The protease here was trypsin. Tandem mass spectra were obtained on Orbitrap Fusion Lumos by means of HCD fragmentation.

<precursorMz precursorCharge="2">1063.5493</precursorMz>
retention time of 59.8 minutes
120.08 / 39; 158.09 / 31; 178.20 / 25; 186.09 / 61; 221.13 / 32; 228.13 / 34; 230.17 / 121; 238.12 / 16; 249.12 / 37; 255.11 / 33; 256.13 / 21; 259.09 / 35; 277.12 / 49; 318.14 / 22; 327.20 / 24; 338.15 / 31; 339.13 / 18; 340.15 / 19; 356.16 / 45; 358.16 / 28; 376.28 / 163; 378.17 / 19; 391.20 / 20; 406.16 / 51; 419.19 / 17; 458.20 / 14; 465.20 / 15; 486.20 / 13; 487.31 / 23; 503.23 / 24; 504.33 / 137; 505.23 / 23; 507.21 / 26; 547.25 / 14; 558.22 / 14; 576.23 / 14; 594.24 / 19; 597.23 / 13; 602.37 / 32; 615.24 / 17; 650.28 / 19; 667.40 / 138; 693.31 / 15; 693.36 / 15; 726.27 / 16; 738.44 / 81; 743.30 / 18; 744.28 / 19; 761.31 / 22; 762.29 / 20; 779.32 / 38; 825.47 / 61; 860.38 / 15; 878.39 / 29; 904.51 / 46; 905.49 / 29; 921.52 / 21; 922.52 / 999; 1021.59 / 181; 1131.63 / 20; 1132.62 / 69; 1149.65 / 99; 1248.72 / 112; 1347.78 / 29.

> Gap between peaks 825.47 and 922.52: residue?
The spacing of 97.05 matches proline (P), whose residue mass is 97.05.

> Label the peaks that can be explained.
y1 at 376.28 | y2 at 504.33 | y3 at 667.40 | y4 at 738.44 | y5 at 825.47 | y6 at 922.52 | y7 at 1021.59 | y8 at 1149.65 | y9 at 1248.72 | y10 at 1347.78 | b2 at 186.09 | b6 at 650.28 | b7 at 779.32 | b8 at 878.39 | y2-NH3 at 487.31 | y6-H2O at 904.51 | y6-NH3 at 905.49 | y8-H2O at 1131.63 | y8-NH3 at 1132.62 | b3-H2O at 255.11 | b4-H2O at 356.16 | b5-H2O at 503.23 | b7-H2O at 761.31 | b7-NH3 at 762.29 | b8-H2O at 860.38 | a2 at 158.09 | int(TF-CO) at 221.13 | int(VQ) at 228.13 | int(PSA-H2O) at 238.12 | int(TF) at 249.12 | int(PSA) at 256.13 | int(EE) at 259.09 | int(FE) at 277.12 | int(VVQ) at 327.20 | int(EEV-H2O) at 340.15 | int(EEV) at 358.16 | int(TFE) at 378.17 | int(FEE) at 406.16 | int(PSAY) at 419.19 | int(STFE) at 465.20 | int(FEEV) at 505.23 | int(TFEE) at 507.21 | int(PSAYQ) at 547.25 | imm F at 120.08 | whole tag at 230.17

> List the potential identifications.
NASTFEEVVQVPSAYQK(tmt) (prob. 0.99)

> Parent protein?
Src substrate cortactin (Cttn, Q60598), residues 320 to 336.

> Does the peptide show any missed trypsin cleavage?
Zero missed sites.

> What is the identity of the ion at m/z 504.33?
The ion observed at m/z 504.33 is y2. It represents the last 2 residues (QK), charge 1+.

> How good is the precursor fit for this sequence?
We calculate m/z 1063.5520, so the error is -2.5 ppm.